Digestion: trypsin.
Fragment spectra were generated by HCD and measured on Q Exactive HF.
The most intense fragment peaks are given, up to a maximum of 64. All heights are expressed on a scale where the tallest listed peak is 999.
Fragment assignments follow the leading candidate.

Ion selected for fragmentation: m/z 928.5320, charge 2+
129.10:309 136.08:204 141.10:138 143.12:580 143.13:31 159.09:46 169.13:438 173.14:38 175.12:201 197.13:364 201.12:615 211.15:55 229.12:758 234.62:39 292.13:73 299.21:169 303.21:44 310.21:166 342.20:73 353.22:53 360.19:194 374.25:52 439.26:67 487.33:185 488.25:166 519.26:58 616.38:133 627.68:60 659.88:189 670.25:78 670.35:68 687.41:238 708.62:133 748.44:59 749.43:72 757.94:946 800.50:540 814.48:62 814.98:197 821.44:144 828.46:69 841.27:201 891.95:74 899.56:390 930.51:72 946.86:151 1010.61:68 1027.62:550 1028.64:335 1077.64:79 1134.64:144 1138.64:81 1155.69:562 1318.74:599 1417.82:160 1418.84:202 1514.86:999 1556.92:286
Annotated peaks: y13 (1514.86); y13++ (757.94); b2 (229.12); a2 (201.12); y11 (1318.74); y10 (1155.69); y9 (1027.62); y7 (800.50); int. PV-CO (169.13); y8 (899.56); int. PV (197.13); y6 (687.41); imm Y (136.08); y1 (175.12); int. PVY (360.19); y11++ (659.88); y4 (487.33); int. PVYQ (488.25); int. LPV (310.21); y12 (1417.82); y5 (616.38); y10-NH3 (1138.64); int. YQ (292.13); b3 (342.20); y13-NH3++ (749.43); y9-NH3 (1010.61); b4 (439.26); y14++ (814.48); int. VYQQ (519.26); int. LP (211.15); y3 (374.25); y2 (303.21)
Peptide candidates:
1) DILPVYQQVLAELAKR (0.90)
Monoisotopic mass: 1855.0567 Da
Precursor mass error: -3.9 ppm
Share of listed intensity explained: 71%
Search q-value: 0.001
Measured neutral mass: 1855.049 Da
Peptide ends: one end was not made by the enzyme